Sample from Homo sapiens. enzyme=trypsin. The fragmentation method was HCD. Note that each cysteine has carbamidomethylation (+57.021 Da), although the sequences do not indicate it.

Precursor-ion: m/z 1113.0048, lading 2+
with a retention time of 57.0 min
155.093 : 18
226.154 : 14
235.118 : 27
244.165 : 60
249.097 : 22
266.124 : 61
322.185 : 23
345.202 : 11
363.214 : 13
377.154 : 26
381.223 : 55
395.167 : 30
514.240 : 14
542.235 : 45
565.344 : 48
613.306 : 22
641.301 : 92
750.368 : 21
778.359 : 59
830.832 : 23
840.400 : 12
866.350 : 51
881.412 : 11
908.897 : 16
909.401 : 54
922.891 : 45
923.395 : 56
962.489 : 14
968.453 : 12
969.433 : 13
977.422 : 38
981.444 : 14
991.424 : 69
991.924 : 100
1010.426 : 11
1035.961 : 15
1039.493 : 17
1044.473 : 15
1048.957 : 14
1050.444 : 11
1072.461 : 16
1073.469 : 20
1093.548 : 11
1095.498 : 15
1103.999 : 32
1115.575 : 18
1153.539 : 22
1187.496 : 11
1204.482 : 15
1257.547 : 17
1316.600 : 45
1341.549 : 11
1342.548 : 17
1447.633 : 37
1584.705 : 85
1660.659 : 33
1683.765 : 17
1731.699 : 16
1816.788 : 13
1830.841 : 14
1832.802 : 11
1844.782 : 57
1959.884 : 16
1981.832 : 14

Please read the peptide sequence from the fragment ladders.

Neutral precursor mass: 2223.995 Da, from m/z 1113.0048 at charge 2+.

y series, read from the C-terminus, starting from water plus a proton (19.018):
y2 244.165: +225.147 = possibly K + P (order not shown)
y3 381.223: +137.058 = H
y5 565.344: +184.121 = possibly A + L/I (order not shown)
y7 840.400: +275.056 = possibly C(+57.02) + D (order not shown)
y8 968.453: +128.053 = Q
y9 1039.493: +71.040 = A
y10 1153.539: +114.046 = N
y11 1316.600: +163.061 = Y
y12 1447.633: +131.033 = M
y13 1584.705: +137.072 = H
y14 1683.765: +99.060 = V
y15 1830.841: +147.076 = F
y16 1959.884: +129.043 = E
The last y ion falls 265.12 short of MH+, which corresponds to possibly H + Q (order not shown)

Reading from the N-terminal end, the b series starts at a proton (1.007):
b2 266.124: +265.117 = possibly H + Q (order not shown)
b3 395.167: +129.043 = E
b4 542.235: +147.068 = F
b5 641.301: +99.066 = V
b6 778.359: +137.058 = H
b7 909.401: +131.042 = M
b8 1072.461: +163.060 = Y
b10 1257.547: +185.086 = possibly A + N, or G + Q (order not shown)
b(n) 1660.659: +403.112 = an unread stretch
b(n) 1731.699: +71.040 = A
b(n) 1844.782: +113.083 = L/I
b(n) 1981.832: +137.050 = H
MH+ minus water minus the last b ion: 225.16 = possibly K + P (order not shown)

What the steps support is [265.117]EFVHMYNAQ[275.056]ALH[225.147]; they leave the rest open. Leu and Ile weigh the same, so both are written L.

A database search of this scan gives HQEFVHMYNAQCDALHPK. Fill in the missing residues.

The gap of 265.117 is HQ, calculated 265.117.
The gap of 275.056 is C[Carbamidomethyl]D, calculated 275.058.
The gap of 225.147 is PK, calculated 225.148.
The whole peptide comes to 2223.994 Da, against 2223.995 measured.

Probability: 99%
Fragment assignments:
* 991.924 = b16^2+i
* 641.301 = b5
* 1584.705 = y13
* 991.424 = b16^2
* 266.124 = b2
* 244.165 = y2
* 778.359 = b6
* 1844.782 = b15
* 923.395 = b15^2+i
* 381.223 = y3
* 909.401 = b7
* 866.350 = b14^2
* 565.344 = y5
* 1316.600 = y11
* 542.235 = b4
* 922.891 = b15^2
* 1447.633 = y12
* 1660.659 = b13
* 1103.999 = parent-H2O^2
* 395.167 = b3
* 235.118 = internal-HP
* 377.154 = b3-H2O
* 830.832 = b13^2
* 322.185 = internal-ALH
* 249.097 = b2-NH3
* 613.306 = a5
* 1153.539 = y10
* 750.368 = a6
* 1073.469 = b8+i
* 1039.493 = y9
* 1683.765 = y14
* 1257.547 = b10
* 1072.461 = b8
* 1731.699 = b14
* 1959.884 = y16
* 1044.473 = y17^2
* 1035.961 = y17-NH3^2
* 226.154 = y2-H2O
* 514.240 = a4
* 1981.832 = b16
* 1830.841 = y15
* 363.214 = y3-H2O
* 1816.788 = a15
* 840.400 = y7
* 968.453 = y8
* 881.412 = a7